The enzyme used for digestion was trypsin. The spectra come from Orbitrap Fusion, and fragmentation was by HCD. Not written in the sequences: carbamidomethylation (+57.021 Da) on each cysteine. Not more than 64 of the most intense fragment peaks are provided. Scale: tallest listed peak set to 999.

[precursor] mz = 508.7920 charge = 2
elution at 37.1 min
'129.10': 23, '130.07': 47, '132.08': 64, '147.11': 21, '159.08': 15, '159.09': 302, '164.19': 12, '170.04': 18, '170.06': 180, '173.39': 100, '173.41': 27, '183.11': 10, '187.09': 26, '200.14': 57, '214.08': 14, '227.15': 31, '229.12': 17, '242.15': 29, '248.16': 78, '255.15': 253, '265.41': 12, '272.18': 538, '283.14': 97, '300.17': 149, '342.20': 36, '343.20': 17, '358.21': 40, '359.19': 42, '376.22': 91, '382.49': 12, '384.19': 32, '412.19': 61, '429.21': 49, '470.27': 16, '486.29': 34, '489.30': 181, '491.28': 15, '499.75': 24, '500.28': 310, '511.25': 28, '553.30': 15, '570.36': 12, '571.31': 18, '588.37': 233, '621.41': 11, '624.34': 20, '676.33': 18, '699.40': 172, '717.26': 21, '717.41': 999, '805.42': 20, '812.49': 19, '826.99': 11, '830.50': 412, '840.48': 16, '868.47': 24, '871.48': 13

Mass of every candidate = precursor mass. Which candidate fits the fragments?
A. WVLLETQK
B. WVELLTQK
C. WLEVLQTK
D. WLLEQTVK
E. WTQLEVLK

C, peptide WLEVLQTK. Matched ions (b and y): 3 for A, 4 for B, 9 for C, 4 for D and 2 for E.

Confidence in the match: 0.99
Annotated peaks: 129.10 is y1-H2O, 147.11 is y1, 159.09 is W immonium, 229.12 is int(EV), 242.15 is int(LQ), 248.16 is y2, 272.18 is a2, 300.17 is b2, 342.20 is int(LEV), 343.20 is int(LQT), 358.21 is y3-H2O, 359.19 is y3-NH3, 376.22 is y3, 429.21 is b3, 489.30 is y4, 500.28 is precursor-NH3++, 570.36 is y5-H2O, 588.37 is y5, 699.40 is y6-H2O, 717.41 is y6, 812.49 is y7-H2O, 830.50 is y7